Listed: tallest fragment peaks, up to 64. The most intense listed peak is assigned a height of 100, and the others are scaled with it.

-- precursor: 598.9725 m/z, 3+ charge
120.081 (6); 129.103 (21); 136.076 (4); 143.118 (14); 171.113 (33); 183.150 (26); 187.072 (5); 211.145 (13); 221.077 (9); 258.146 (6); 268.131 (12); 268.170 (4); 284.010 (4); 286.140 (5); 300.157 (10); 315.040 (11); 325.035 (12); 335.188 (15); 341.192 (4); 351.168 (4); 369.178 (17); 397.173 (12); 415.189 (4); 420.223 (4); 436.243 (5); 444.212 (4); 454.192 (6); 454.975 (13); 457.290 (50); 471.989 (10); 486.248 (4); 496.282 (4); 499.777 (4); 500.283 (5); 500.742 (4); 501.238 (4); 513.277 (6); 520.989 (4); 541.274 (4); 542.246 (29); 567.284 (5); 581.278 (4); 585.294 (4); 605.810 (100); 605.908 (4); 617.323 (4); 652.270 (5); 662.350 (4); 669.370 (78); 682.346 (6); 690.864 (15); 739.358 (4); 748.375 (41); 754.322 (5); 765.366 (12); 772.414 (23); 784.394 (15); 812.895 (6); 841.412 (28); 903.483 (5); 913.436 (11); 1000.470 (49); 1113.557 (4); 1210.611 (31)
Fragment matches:
129.103,y1-H2O
143.118,a2
171.113,b2
183.150,internal-LP-CO
187.072,internal-GE
211.145,internal-LP
286.140,internal-N[+0.9840]GL
300.157,b3
335.188,y6^2
397.173,b4-H2O
415.189,b4
454.192,b5-H2O
457.290,y4
500.742,y9^2
542.246,internal-PISED
567.284,b6-H2O
585.294,b6
605.810,y11^2
662.350,y12^2
669.370,y6
682.346,b7
690.864,y13^2
748.375,y14^2
784.394,y7
812.895,y15^2
841.412,y16^2
913.436,y8
1000.470,y9
1113.557,y10
1210.611,y11
Best match: LGEN[+0.9840]GLPISEDPDGPRK, 99%
Precursor error: +9.0 ppm; Bond coverage: 12 of 16; Protein: POZ-, AT hook-, and zinc finger-containing protein 1 (PATZ1, Q9HBE1); Taxon: Homo sapiens; Precursor neutral mass: 1793.896 Da; Order taken from the database: P12-D13, G14-K17

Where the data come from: The material is from Homo sapiens. Proteins were cut into peptides with trypsin. Fragmentation | HCD.